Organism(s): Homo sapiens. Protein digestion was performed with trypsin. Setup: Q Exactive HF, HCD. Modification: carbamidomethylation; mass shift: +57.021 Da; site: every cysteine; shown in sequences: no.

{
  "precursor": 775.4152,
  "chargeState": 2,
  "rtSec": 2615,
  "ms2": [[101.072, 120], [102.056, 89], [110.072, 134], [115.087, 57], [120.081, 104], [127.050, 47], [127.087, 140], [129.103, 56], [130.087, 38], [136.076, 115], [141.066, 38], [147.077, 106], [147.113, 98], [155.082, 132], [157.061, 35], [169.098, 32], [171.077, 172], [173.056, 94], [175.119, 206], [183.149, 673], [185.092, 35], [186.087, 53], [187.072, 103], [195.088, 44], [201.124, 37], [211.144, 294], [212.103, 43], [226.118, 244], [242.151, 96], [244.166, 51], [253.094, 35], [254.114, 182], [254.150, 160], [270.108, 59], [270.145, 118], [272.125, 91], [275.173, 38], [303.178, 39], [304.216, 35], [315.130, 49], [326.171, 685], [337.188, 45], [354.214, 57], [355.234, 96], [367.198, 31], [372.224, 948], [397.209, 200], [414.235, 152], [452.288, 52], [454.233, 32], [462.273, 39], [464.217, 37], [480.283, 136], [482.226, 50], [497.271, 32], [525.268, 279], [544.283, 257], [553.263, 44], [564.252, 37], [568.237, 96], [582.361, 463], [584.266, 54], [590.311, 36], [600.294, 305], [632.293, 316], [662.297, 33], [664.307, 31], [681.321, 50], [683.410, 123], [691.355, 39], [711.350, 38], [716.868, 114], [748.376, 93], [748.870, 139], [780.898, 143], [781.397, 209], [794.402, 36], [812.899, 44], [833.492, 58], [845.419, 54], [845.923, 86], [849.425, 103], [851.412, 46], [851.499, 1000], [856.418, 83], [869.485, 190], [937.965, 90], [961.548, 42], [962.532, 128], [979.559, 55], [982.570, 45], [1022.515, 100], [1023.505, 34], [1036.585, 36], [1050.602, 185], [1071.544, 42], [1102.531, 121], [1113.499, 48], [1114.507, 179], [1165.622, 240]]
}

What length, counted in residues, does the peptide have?
Its length is 15 residues.

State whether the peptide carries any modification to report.
No modification to report.

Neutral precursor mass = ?
In daltons, 1548.816, from (m/z − 1.00728) × 2.

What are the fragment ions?
y1 = 147.11, y2 = 275.17, y3 = 372.22, y5 = 582.36, y6 = 683.41, y8 = 851.50, y9 = 979.56, y10 = 1050.60, y11 = 1165.62, b3 = 272.13, y1-H2O = 129.10, y1-NH3 = 130.09, y3-H2O = 354.21, y8-H2O = 833.49, y9-H2O = 961.55, y9-NH3 = 962.53, b2-H2O = 157.06, b3-H2O = 254.11, b4-H2O = 367.20, b5-H2O = 482.23, b6-H2O = 553.26, b7-H2O = 681.32, a2 = 147.08, internal PAT = 270.15, internal DAQ = 315.13, internal PID = 326.17, internal PIDA = 397.21, internal PATPL = 480.28, internal PIDAQ = 525.27, imm(Q) = 101.07

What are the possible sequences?
SSPIDAQPATPLPQK
Probability correct: 99%
Close rivals: -

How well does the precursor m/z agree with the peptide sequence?
Since the calculated m/z is 775.4147, the error works out to +0.7 ppm.

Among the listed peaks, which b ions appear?
b3.